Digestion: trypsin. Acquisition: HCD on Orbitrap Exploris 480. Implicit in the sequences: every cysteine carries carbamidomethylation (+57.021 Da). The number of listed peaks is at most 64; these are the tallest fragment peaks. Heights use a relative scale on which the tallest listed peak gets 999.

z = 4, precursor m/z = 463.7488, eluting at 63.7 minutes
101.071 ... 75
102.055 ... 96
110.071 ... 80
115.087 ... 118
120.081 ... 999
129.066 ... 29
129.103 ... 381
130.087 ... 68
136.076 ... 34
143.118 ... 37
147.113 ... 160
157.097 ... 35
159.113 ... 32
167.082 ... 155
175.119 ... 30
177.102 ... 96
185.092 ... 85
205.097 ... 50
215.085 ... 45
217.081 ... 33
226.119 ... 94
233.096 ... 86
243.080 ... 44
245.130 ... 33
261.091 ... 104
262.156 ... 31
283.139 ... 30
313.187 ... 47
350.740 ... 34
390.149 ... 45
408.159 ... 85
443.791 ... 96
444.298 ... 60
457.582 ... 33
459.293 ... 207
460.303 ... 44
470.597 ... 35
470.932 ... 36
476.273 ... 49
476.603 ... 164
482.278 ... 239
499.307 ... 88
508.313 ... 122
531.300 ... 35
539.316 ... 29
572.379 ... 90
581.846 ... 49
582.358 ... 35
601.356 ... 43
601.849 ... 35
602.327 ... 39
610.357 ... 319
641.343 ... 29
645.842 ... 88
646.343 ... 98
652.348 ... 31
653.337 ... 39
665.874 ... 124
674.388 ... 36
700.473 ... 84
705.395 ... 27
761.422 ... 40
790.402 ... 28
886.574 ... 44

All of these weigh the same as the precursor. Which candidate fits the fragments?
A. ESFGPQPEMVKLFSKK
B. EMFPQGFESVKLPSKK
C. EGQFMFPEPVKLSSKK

Candidate B.

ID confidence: firm, 99%
Peak annotations: 147.113 y1 | 459.293 y4 | 572.379 y5 | 700.473 y6 | 350.740 y6^2+ | 886.574 y8 | 443.791 y8^2+ | 508.313 y9^2+ | 581.846 y10^2+ | 610.357 y11^2+ | 674.388 y12^2+ | 482.278 y13^3+ | 531.300 y14^3+ | 261.091 b2 | 408.159 b3 | 129.103 y1-H2O | 130.087 y1-NH3 | 499.307 y9-H2O^2+ | 601.356 y11-H2O^2+ | 601.849 y11-NH3^2+ | 665.874 y12-NH3^2+ | 243.080 b2-H2O | 390.149 b3-H2O | 102.055 a1 | 233.096 a2 | 157.097 internal PS-CO | 167.082 internal PS-H2O | 177.102 internal GF-CO | 185.092 internal PS | 205.097 internal GF | 217.081 internal ES | 226.119 internal PQ | 245.130 internal FP | 283.139 internal PQG | 313.187 internal PSK | 101.071 imm. Q | 120.081 imm. F